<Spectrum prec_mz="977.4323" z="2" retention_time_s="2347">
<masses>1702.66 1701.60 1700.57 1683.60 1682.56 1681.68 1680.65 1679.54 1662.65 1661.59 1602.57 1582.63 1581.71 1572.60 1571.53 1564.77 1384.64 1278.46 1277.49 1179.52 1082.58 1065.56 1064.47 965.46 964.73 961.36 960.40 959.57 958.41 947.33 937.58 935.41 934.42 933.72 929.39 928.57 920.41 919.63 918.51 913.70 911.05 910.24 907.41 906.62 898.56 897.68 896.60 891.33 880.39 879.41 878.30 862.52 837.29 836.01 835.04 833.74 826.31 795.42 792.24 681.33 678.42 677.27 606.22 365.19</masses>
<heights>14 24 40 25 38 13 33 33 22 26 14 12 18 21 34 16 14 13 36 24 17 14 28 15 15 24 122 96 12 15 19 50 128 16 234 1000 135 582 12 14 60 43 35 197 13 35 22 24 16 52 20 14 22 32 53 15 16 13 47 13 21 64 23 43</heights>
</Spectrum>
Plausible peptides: unknown

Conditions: The origin of the sample is Mus musculus. Digestion enzyme: trypsin. The measurements used LTQ Orbitrap Elite as the mass spectrometer and CID for fragmentation. MS2 resolution: low (0.5 m/z tolerance).